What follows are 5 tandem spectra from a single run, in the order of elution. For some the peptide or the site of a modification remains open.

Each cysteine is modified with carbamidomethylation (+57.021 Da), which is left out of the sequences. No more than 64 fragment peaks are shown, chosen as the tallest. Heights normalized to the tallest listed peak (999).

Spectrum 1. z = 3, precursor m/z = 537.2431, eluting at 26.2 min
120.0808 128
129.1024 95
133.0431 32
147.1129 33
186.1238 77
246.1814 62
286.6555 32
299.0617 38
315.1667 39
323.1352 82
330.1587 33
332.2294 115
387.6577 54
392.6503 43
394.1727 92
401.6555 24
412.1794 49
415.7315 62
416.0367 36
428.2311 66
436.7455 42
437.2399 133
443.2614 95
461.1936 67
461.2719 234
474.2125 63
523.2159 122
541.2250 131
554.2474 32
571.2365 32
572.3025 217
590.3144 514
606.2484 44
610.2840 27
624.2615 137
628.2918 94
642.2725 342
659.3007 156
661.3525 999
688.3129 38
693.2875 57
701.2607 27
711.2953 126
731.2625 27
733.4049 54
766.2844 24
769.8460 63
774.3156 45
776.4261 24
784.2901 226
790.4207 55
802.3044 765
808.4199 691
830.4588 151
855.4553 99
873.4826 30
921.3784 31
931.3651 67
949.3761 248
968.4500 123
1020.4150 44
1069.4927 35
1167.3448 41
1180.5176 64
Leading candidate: AD(-18.01)DKETCFAEEGKK (prob. 40%) / ADD(-18.01)KETCFAEEGKK (prob. 40%) / ADDKE(-18.01)TCFAEEGKK (prob. 5%)
The peaks do not settle the modification site.
Assignments for the leading candidate:
imm(F) 120.0808
y1-H2O 129.1024
imm(C(cam)) 133.0431
y1 147.1129
internal GK 186.1238
y5-H2O++ 286.6555
internal EGK 315.1667
y3 332.2294
b7-H2O++ 392.6503
b4-H2O 394.1727
b7++ 401.6555
b4 412.1794
y4-H2O 443.2614
y4 461.2719
b5-H2O 523.2159
b5 541.2250
y5-H2O 572.3025
y5 590.3144
b6-H2O 624.2615
b6 642.2725
y6 661.3525
y13++ 769.8460
b7-H2O 784.2901
b7 802.3044
y7 808.4199
a8 921.3784
b8-H2O 931.3651
b8 949.3761
y8 968.4500
b9 1020.4150
y9 1069.4927

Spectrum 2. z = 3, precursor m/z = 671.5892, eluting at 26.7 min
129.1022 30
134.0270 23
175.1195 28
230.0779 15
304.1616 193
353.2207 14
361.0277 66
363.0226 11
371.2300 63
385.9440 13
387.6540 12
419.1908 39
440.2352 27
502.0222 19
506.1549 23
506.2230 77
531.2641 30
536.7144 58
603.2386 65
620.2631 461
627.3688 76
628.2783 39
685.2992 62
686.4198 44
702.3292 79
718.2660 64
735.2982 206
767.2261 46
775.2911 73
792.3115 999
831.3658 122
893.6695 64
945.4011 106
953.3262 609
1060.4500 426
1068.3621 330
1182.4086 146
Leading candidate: none found

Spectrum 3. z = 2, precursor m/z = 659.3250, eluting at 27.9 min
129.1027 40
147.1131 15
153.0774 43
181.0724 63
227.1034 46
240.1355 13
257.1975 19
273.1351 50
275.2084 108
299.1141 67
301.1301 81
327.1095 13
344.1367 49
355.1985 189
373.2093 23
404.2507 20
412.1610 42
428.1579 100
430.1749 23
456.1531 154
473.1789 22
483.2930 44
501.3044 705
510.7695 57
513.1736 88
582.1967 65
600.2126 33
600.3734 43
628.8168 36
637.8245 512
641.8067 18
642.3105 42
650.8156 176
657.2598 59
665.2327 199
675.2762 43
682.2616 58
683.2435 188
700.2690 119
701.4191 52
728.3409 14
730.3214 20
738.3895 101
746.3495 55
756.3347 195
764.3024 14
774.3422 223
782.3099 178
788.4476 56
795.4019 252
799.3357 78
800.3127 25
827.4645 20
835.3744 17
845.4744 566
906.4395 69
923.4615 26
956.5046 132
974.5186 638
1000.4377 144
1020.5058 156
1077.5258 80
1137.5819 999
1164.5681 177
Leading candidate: (+43.01)-HYEGSTVPEKK (prob. 90%)
Modifications: carbamylation on the N-terminus
Assignments:
y1-H2O 129.1027
y1 147.1131
a1 153.0774
b1 181.0724
internal PE 227.1034
y2-H2O 257.1975
y2 275.2084
b2 344.1367
internal PEK 355.1985
y3 404.2507
b3 473.1789
y4-H2O 483.2930
y4 501.3044
y5 600.3734
p-NH3++ 650.8156
b6-H2O 700.2690
y6 701.4191
y7 788.4476
b7-H2O 799.3357
y8-H2O 827.4645
y8 845.4744
y9-H2O 956.5046
y9 974.5186
y10 1137.5819

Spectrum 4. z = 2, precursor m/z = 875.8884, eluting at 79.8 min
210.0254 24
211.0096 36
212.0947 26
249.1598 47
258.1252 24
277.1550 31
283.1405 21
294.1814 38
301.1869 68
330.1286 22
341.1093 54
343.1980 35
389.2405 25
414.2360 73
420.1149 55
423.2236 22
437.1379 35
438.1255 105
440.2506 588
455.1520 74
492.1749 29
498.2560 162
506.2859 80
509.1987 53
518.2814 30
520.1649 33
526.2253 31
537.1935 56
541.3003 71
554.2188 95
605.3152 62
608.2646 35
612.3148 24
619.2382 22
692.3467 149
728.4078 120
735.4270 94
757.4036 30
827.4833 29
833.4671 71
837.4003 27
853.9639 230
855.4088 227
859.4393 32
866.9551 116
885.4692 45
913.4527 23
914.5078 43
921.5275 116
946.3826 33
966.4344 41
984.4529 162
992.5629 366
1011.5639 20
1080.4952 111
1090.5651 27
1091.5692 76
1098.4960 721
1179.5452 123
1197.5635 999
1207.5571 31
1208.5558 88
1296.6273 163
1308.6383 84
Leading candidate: D(-18.01)NENVVNEYSSELEK (prob. 70%) / DNE(-18.01)NVVNEYSSELEK (prob. 15%)
The peaks do not settle the modification site.
Assignments for the leading candidate:
b3 341.1093
y3 389.2405
b4-H2O 437.1379
b4-NH3 438.1255
b4 455.1520
y4 518.2814
a5 526.2253
b5-NH3 537.1935
b5 554.2188
y5 605.3152
y6 692.3467
y7-H2O 837.4003
y7 855.4088
y8-H2O 966.4344
y8 984.4529
y9 1098.4960
y10-H2O 1179.5452
y10 1197.5635
y11 1296.6273

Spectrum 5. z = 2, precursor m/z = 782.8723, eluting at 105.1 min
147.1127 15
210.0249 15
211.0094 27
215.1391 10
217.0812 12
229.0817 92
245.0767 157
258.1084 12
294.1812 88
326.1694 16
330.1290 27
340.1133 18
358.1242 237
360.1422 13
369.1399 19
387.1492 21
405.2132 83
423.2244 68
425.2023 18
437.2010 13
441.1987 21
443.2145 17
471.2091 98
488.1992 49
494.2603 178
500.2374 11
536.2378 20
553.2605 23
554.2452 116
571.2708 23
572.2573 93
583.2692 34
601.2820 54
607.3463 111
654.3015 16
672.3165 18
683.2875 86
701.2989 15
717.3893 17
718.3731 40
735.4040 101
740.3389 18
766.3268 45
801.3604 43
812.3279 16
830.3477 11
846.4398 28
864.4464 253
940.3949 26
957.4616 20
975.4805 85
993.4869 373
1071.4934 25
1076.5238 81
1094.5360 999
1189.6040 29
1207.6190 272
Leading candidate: (+43.01)-ADQLTEEQIAEFK (prob. 85%) / something else (prob. 15%)
Modifications: carbamylation on the N-terminus
Assignments:
y1 147.1127
internal LT 215.1391
internal EQ 258.1084
y2 294.1812
internal TEE 360.1422
internal EEQ-H2O 369.1399
internal EEQ 387.1492
y3-H2O 405.2132
y3 423.2244
internal TEEQ 488.1992
y4 494.2603
internal EEQI 500.2374
y5 607.3463
y6-H2O 717.3893
y6-NH3 718.3731
y6 735.4040
b7 830.3477
y7-H2O 846.4398
y7 864.4464
b8-H2O 940.3949
y8-H2O 975.4805
y8 993.4869
b9 1071.4934
y9-H2O 1076.5238
y9 1094.5360
y10-H2O 1189.6040
y10 1207.6190

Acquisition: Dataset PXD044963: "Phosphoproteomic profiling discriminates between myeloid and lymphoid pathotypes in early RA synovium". The biological source of the sample is Homo sapiens. Recorded for this sample: material: synovial tissue biopsy; clinical group: rheumatoid arthritis, myeloid pathotype; treatment: none (treatment-naive); extract: total proteome. The proteins underwent trypsin digestion. Instrument for these spectra: Q Exactive.